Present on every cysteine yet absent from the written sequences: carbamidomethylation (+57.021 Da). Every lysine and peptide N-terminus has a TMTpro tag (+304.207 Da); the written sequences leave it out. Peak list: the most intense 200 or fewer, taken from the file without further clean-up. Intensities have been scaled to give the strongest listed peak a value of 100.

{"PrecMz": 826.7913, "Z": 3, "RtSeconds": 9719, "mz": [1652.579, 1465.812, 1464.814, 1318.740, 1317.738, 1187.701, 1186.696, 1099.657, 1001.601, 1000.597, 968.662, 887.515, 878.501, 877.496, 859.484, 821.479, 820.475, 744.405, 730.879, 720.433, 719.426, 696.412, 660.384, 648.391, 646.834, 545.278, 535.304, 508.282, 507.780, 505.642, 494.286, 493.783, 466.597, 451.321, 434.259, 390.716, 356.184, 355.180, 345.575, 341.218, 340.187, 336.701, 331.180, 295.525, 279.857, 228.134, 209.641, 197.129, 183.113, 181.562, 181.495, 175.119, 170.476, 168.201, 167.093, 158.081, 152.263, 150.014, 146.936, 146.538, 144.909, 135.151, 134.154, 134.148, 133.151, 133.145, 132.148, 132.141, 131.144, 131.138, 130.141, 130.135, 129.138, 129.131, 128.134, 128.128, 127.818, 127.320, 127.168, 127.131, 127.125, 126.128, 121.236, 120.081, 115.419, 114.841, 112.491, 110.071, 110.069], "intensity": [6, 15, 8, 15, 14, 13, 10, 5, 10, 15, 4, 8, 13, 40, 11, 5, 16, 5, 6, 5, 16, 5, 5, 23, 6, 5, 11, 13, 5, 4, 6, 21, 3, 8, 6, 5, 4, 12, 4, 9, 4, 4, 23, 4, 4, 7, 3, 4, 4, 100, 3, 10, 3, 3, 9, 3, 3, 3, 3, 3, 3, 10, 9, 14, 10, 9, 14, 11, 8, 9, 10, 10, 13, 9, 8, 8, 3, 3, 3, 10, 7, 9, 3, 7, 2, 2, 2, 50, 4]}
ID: ETLATGHFMSVINILMQLR
Conf.: almost certain
Precursor error: +2.5 ppm
Matched intensity: 61%
Backbone bonds with an ion: 14 of 18
Protein match: Helicase SRCAP (SRCAP, Q6ZRS2)
Protein positions: 880-898
Peaks accounted for:
m/z 175.12: y(1)+
m/z 660.38: y(5)+
m/z 887.52: y(7)+
m/z 1000.60: y(8)+
m/z 1099.66: y(9)+
m/z 1186.70: y(10)+
m/z 1317.74: y(11)+
m/z 1464.81: y(12)+
m/z 434.26: b(1)+
m/z 535.30: b(2)+
m/z 648.39: b(3)+
m/z 719.43: b(4)+
m/z 820.48: b(5)+
m/z 877.50: b(6)+
m/z 507.78: b(7)++
m/z 646.83: b(9)++
m/z 859.48: b(6)-H2O+
m/z 730.88: b(11)-H2O++
m/z 228.13: internal-IN
m/z 341.22: internal-INI
m/z 110.07: imm H
m/z 120.08: imm F
m/z 126.13: reporter ion
m/z 127.13: reporter ion
m/z 127.13: reporter ion
m/z 128.13: reporter ion
m/z 128.13: reporter ion
m/z 129.13: reporter ion
m/z 129.14: reporter ion
m/z 130.14: reporter ion
m/z 130.14: reporter ion
m/z 131.14: reporter ion
m/z 131.14: reporter ion
m/z 132.14: reporter ion
m/z 132.15: reporter ion
m/z 133.15: reporter ion
m/z 133.15: reporter ion
m/z 134.15: reporter ion
m/z 134.15: reporter ion
m/z 135.15: reporter ion
m/z 720.43: b(4)+ isotope
m/z 821.48: b(5)+ isotope
m/z 878.50: b(6)+ isotope
m/z 1001.60: y(8)+ isotope
m/z 1187.70: y(10)+ isotope
m/z 1318.74: y(11)+ isotope

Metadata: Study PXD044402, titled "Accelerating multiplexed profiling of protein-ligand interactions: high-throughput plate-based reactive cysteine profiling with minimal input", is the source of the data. Sample: Homo sapiens. The study develops a plate-based, low-input, 18-plex TMT reactive cysteine profiling platform and uses it to screen electrophile libraries and covalent drugs for cysteine engagement in native human cell proteomes. Compound-treated lysates are labelled with a desthiobiotin iodoacetamide probe, multiplexed with TMT, enriched on streptavidin and analysed by LC-MS/MS. Digestion of the proteins employed trypsin. Mass spectrometer: Orbitrap Eclipse. Fragmentation method: HCD.